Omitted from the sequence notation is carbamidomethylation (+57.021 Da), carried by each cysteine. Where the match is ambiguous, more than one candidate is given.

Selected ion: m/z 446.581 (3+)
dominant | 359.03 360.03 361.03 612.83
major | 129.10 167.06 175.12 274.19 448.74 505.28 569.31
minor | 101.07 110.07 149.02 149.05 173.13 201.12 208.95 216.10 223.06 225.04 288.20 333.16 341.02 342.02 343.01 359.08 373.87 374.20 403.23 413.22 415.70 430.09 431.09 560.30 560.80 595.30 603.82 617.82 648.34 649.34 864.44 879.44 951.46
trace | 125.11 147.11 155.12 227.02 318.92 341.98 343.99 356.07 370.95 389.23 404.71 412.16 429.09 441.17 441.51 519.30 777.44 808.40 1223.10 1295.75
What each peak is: 101.07 is imm Q, 110.07 is imm H, 173.13 is a2, 175.12 is y1, 201.12 is b2, 274.19 is y2, 403.23 is y3, 404.71 is y6-17(2+), 413.22 is y6(2+), 448.74 is y7(2+), 505.28 is y8(2+), 560.30 is y9-18(2+), 560.80 is y9-17(2+), 569.31 is y9(2+), 603.82 is y10-18(2+), 612.83 is y10(2+), 808.40 is y6-17, 879.44 is y7-17
Proposed peptide: LSQLAHREEVR
Probability: 0.99
PTMs: none | Elemental formula: C56H96N20O18 | Calculated mass: 1336.7211 Da | Share of listed intensity explained: 41% | Protein match: Electron carrier protein (BATR1942_02915, A0ABN3Z7X8) | Protein positions: 39-49 | Observed mass: 1336.721 Da | Order taken from the database: H6-E8

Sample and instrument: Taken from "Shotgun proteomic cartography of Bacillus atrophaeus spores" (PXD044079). Sample species: Bacillus atrophaeus ATCC 9372. Protein digestion was performed with trypsin. Measured on Q Exactive HF.